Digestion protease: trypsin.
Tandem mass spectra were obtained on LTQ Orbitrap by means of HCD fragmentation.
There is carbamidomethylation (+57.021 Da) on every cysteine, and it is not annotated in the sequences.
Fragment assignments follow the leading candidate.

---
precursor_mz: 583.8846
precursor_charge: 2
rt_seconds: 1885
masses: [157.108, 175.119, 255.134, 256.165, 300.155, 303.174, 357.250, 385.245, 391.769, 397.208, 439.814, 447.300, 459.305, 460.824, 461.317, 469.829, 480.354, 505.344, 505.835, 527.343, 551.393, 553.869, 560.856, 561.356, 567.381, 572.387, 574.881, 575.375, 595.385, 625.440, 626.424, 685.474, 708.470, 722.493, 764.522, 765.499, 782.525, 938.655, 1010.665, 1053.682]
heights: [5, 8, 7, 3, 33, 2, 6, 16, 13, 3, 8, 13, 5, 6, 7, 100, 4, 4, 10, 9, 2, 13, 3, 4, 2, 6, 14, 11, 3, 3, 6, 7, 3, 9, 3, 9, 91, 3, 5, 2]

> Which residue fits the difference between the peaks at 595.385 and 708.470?
A difference of 113.085 is observed; it matches leucine or isoleucine (L/I), residue mass 113.084.

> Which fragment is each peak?
y1 +R 175.119
y3 +AG 303.174
y4 +K(+28.03) 459.305
y5 +L 572.387
y6 +I 685.474
y7 +P 782.525
y7^2 391.769
y8 +K(+28.03) 938.655
y8^2 469.829
y9 +D 1053.682
y9^2 527.343
b3 +IDK(+28.03) 385.245
b5 +PI 595.385
b6 +L 708.470
y1-18 157.108
y7-17 765.499
y8-17^2 461.317
a3 357.250
precursor-18^2 574.881
precursor-17^2 575.375
internal K(+28.03)PIL 480.354
internal PILK(+28.03)A 551.393

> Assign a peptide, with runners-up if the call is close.
IDK(+28.03)PILK(+28.03)AGR
Confidence: 90%

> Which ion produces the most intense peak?
The signal at m/z 469.829 corresponds to y8^2, namely the last 8 residues (KPILKAGR), charge 2+.

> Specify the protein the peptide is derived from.
Large ribosomal subunit protein uL2 (Rpl8, P62918), residues 175 to 184.

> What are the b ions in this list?
b3, b5 and b6.